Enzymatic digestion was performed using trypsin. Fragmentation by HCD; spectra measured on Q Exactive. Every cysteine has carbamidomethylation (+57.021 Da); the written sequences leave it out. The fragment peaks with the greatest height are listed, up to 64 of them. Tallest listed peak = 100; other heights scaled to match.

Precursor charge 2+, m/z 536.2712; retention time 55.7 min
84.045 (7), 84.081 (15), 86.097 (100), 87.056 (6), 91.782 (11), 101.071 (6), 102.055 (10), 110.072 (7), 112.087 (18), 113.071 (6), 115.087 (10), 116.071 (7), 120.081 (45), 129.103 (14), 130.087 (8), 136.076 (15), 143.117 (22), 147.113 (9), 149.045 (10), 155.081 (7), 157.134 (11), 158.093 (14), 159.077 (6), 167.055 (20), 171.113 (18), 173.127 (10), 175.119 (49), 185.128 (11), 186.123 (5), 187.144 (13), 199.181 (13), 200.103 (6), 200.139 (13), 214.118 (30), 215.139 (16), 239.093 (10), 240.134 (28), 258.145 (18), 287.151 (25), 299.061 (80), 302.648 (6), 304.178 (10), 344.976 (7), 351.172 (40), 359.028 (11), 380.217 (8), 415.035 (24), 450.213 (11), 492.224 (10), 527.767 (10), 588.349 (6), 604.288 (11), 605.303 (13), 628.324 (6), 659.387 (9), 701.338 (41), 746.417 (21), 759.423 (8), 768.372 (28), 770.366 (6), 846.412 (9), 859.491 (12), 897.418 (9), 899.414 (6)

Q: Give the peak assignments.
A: y1 +R 175.119, y4 +MGE 492.224, y5 +L 605.303, b2 +FR 304.178, b6 768.372, b7 +E 897.418, y1-NH3 158.093, b2-NH3 287.151, b3-NH3 450.213, precursor-NH3²⁺ 527.767, Imm-E-H2O 84.045, Imm-L/I 86.097, Imm-E 102.055, Imm-R-NH3 112.087, Imm-F 120.081, Imm-Y 136.076

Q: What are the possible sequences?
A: FRYLMGER
Match confidence: 0.90

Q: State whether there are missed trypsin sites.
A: 1: after R2.

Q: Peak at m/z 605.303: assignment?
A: m/z 605.303 is due to y5, that is, the last 5 residues (LMGER), charge 1+.

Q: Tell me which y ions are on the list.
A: y1, y4 and y5.

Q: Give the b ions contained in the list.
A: b2, b6 and b7.